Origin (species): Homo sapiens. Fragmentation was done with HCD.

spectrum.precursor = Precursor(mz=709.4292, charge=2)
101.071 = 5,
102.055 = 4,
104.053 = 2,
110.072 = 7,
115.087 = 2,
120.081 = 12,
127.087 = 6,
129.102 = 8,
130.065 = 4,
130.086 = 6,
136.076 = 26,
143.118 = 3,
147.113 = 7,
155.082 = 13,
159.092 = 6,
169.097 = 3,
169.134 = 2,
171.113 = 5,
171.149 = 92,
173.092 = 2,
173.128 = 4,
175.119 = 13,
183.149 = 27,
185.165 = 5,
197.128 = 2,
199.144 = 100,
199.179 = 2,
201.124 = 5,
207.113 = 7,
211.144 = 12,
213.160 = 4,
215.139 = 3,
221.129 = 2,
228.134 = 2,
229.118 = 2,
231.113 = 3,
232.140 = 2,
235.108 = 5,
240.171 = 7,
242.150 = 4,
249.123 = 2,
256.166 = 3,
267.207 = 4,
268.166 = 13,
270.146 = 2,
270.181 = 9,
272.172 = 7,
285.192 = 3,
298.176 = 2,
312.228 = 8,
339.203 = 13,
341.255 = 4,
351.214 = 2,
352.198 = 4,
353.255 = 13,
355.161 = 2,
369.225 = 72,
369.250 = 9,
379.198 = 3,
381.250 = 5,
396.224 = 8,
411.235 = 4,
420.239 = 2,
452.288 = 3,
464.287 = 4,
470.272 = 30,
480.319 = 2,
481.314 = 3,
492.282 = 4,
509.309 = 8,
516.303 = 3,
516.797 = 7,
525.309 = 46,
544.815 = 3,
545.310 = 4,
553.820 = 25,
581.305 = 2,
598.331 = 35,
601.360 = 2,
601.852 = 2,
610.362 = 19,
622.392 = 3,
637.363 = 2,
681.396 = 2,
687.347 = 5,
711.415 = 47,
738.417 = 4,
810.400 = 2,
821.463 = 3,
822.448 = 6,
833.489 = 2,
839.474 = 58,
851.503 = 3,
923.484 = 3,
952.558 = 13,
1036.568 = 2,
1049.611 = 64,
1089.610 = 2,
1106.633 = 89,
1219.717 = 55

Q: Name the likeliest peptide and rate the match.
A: VVLGPIQLQTPPR (0.99)

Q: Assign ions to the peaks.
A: 101.071 [imm Q], 127.087 [int(GP-CO)], 143.118 [int(LG-CO)], 155.082 [int(GP)], 171.113 [int(LG)], 171.149 [a2], 175.119 [y1], 183.149 [int(PI-CO)], 185.165 [int(VL-CO)], 199.144 [b2], 211.144 [int(PI)], 213.160 [int(VL)], 242.150 [int(IQ)], 268.166 [int(LGP)], 270.181 [int(VLG)], 272.172 [y2], 312.228 [b3], 339.203 [int(PIQ)], 341.255 [a4], 351.214 [y3-H2O], 352.198 [y3-NH3], 369.225 [y3], 369.250 [b4], 381.250 [int(LGPI)], 396.224 [int(GPIQ)], 411.235 [y7-H2O 2+], 420.239 [y7 2+], 452.288 [int(PIQL)], 470.272 [y4], 516.303 [y9-H2O 2+], 516.797 [y9-NH3 2+], 525.309 [y9 2+], 544.815 [y10-H2O 2+], 545.310 [y10-NH3 2+], 553.820 [y10 2+], 581.305 [y5-NH3], 598.331 [y5], 601.360 [y11-H2O 2+], 601.852 [y11-NH3 2+], 610.362 [y11 2+], 681.396 [int(PIQLQT)], 711.415 [y6], 821.463 [y7-H2O], 822.448 [y7-NH3], 839.474 [y7], 952.558 [y8], 1049.611 [y9], 1089.610 [y10-NH3], 1106.633 [y10], 1219.717 [y11]

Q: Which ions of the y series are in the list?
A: y1, y2, y3, y4, y5, y6, y7, y8, y9, y10 and y11.

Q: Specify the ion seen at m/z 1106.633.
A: m/z 1106.633 is due to y10, that is, the last 10 residues (GPIQLQTPPR), charge 1+.